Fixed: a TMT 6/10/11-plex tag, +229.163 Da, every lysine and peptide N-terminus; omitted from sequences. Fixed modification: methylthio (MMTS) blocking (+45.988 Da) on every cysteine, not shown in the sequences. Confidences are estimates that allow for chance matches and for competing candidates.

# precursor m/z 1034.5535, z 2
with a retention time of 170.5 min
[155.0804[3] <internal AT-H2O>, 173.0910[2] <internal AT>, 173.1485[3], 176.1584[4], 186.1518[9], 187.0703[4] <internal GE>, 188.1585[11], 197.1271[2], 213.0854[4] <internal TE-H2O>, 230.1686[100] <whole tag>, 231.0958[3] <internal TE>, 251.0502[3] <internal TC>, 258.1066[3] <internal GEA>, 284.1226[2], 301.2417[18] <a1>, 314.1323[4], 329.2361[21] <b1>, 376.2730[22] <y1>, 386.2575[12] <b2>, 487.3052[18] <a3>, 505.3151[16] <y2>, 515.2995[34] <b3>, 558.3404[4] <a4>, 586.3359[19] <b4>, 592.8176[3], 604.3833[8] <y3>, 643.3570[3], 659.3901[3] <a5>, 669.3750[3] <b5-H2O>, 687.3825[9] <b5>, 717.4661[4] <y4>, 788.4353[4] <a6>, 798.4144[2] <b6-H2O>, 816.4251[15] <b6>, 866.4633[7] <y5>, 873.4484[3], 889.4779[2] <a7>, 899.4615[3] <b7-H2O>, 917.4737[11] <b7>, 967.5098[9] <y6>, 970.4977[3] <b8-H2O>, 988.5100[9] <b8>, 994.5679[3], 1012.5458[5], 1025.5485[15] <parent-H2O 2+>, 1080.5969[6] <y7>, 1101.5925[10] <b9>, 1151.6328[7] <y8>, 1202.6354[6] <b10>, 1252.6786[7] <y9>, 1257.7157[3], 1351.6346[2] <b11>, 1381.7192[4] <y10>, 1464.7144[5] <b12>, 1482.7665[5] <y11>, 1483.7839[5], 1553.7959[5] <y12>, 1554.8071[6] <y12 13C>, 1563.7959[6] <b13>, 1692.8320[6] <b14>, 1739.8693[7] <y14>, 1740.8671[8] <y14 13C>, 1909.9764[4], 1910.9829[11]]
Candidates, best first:
* VGEATETALTCLVEK (99%)
Precursor mass error: -3.5 ppm; Share of listed intensity explained: 86%; Cleavages seen: 14 of 14; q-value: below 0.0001; Measured neutral mass: 2067.092 Da; Residues whose order the peaks leave open: none

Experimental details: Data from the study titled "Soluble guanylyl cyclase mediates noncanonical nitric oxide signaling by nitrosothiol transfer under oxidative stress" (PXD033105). Species listed for the study: Mus musculus and Rattus norvegicus. Proteins digested with trypsin, TMT 10-plex labelled, pooled, high-pH RP fractionated; biotinylated (formerly S-nitrosated) peptides enriched by avidin affinity; nano-LC C18 on Orbitrap, data-dependent CID MS/MS. The protease here was trypsin. Analysis was carried out on Q Exactive HF.